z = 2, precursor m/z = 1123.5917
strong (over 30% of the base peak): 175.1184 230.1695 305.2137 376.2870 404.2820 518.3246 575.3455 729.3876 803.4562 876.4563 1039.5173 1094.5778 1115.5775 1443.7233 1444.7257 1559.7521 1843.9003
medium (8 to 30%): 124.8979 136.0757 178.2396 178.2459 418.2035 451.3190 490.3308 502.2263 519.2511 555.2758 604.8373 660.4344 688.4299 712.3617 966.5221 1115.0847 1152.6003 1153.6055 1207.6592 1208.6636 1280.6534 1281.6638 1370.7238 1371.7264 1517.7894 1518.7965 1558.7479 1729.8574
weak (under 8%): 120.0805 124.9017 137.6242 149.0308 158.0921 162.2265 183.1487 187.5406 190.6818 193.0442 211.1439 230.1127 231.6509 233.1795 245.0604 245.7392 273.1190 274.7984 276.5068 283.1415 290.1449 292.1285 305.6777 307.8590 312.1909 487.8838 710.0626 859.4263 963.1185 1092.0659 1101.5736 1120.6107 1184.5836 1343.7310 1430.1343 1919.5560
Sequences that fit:
1) [+304.2071]-VNGIDYQLYFPITQDR	99%
Modified residues: a TMTpro tag on the N-terminus
Formula: C97[13C]7H157N23[15N]2O30
Mass error: -0.7 ppm
Explained intensity: 64%
Bonds covered: 14 of 15
Protein's organism: Homo sapiens
Precursor neutral mass: 2245.169 Da
Residues whose order the peaks leave open: P11-I12
Fragment assignments:
| m/z | ion |
|---|---|
| 175.12 | y1 +R |
| 290.14 | y2 +D |
| 418.20 | y3 +Q |
| 519.25 | y4 +T |
| 729.39 | y6 +PI |
| 876.46 | y7 +F |
| 1039.52 | y8 +Y |
| 1152.60 | y9 +L |
| 1280.65 | y10 +Q |
| 1443.72 | y11 +Y |
| 1558.75 | y12 +D |
| 404.28 | b1 +[+304.2071]-V |
| 518.32 | b2 +N |
| 575.35 | b3 +G |
| 688.43 | b4 +I |
| 803.46 | b5 +D |
| 966.52 | b6 +Y |
| 1094.58 | b7 +Q |
| 1207.66 | b8 +L |
| 1370.72 | b9 +Y |
| 1517.79 | b10 +F |
| 158.09 | y1-17 |
| 273.12 | y2-17 |
| 502.23 | y4-17 |
| 712.36 | y6-17 |
| 859.43 | y7-17 |
| 376.29 | a1 |
| 490.33 | a2 |
| 660.43 | a4 |
| 1115.08 | precursor-17^2 |
| 183.15 | int PI-28 |
| 211.14 | int PI |
| 230.11 | int TQ |
| 292.13 | int YQ |
| 312.19 | int PIT |
| 555.28 | int PITQD |
| 120.08 | imm F |
| 136.08 | imm Y |
| 305.21 | cleaved tag |
| 1153.61 | y9 isotope |
| 1208.66 | b8 isotope |
| 1371.73 | b9 isotope |

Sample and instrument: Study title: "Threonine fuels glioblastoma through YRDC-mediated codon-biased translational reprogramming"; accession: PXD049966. The material is from Homo sapiens. Experimental condition: strain: GSC456; material: glioblastoma stem cells; health: glioblastoma; fraction: 04. enzyme=trypsin. The fragmentation method was HCD, and the measurements were made on Orbitrap Fusion Lumos.